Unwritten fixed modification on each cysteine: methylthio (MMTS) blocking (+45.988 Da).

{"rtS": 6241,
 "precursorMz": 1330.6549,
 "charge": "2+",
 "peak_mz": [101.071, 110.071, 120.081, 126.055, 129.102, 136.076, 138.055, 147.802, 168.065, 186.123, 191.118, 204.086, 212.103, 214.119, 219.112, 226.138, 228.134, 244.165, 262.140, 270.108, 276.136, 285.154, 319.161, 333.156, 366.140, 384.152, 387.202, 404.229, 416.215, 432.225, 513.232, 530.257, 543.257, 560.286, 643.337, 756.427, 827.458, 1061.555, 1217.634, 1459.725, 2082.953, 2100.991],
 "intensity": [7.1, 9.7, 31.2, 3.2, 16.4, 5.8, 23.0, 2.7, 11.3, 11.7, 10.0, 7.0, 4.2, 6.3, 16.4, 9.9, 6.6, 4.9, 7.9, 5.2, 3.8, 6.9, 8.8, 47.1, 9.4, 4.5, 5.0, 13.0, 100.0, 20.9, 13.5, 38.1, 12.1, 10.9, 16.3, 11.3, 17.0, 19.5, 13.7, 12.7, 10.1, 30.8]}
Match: FANVQPNSGSQANQGVYAALINPGDK (0.65) or FANVQPNSGSQANQGVYAALLNPGDK (0.35)
The I/L forms fit the peaks equally well.
Precursor neutral mass: 2659.295 Da
Marked peaks for the first candidate: [(262.140, "y2"), (319.161, "y3"), (416.215, "y4"), (530.257, "y5"), (643.337, "y6"), (756.427, "y7"), (827.458, "y8"), (1061.555, "y10"), (1217.634, "y12"), (219.112, "b2"), (333.156, "b3"), (432.225, "b4"), (560.286, "b5"), (129.102, "y1-H2O"), (513.232, "y5-NH3"), (543.257, "b5-NH3"), (191.118, "a2"), (404.229, "a4"), (186.123, "int. NV-CO"), (212.103, "int. PN"), (214.119, "int. NV"), (228.134, "int. VQ"), (270.108, "int. PGD"), (285.154, "int. ANV"), (384.152, "int. NPGD"), (101.071, "imm(Q)"), (120.081, "imm(F)"), (136.076, "imm(Y)")]

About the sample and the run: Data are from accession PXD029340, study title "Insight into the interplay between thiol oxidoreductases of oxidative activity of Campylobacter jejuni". The sample derives from Campylobacter jejuni subsp. jejuni 81116. Recorded for this sample: strain: 81116; genome: CP000814; material: cells; extract: periplasmic proteins (osmotic shock, TCA precipitation); medium: BHI with 5% fetal bovine serum; time: 16-18 h; setting: microaerobic, 37 °C. For digestion, trypsin was used. Analysis was carried out on Q Exactive.